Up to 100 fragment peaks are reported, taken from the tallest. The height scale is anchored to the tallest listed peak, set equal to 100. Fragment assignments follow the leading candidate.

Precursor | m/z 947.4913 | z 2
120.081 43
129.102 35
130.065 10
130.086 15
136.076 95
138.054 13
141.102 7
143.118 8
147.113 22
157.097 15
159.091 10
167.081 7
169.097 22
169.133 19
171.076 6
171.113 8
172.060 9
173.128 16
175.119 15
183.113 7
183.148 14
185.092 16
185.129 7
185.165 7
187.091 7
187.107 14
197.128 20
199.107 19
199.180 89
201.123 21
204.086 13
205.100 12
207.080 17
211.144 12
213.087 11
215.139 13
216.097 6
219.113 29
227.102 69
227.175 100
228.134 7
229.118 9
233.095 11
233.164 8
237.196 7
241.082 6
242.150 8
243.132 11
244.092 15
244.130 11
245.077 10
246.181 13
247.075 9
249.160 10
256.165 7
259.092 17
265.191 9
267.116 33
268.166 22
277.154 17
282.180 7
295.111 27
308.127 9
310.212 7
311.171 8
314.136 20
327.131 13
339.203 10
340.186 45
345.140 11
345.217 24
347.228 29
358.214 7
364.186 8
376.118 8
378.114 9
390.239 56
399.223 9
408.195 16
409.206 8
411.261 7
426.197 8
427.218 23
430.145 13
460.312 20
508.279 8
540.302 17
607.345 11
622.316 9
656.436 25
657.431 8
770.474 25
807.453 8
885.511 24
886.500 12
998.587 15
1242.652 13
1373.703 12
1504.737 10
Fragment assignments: 129.102 -> y1-H2O | 130.086 -> y1-NH3 | 136.076 -> immonium Y | 147.113 -> y1 | 199.180 -> a2 | 227.175 -> b2 | 246.181 -> y2 | 310.212 -> int PVL | 311.171 -> int NPV | 327.131 -> int N[Deamidated]NP | 347.228 -> y3 | 376.118 -> int MDE | 378.114 -> int MMD | 390.239 -> b3 | 408.195 -> int LYM | 411.261 -> int PVLT | 426.197 -> int N[Deamidated]NPV | 460.312 -> y4 | 656.436 -> y6 | 770.474 -> y7 | 885.511 -> y8 | 998.587 -> y9 | 1242.652 -> y11 | 1373.703 -> y12 | 1504.737 -> y13
Candidate sequences:
- ILYMMDEIN[Deamidated]NPVLTVK - highly likely, 95%
Theoretical neutral mass: 1892.9628 Da
Precursor error: +2.8 ppm
Matched intensity: 39%
Backbone bonds with an ion: 12 of 15
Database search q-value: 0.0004
Precursor neutral mass: 1892.968 Da
Residues whose order the peaks leave open: D6-E7, P11-V12

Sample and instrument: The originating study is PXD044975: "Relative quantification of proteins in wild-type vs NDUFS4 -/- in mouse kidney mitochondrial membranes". Origin (species): Mus musculus. Proteolysis was carried out with trypsin. Data were collected with HCD fragmentation on Q Exactive HF.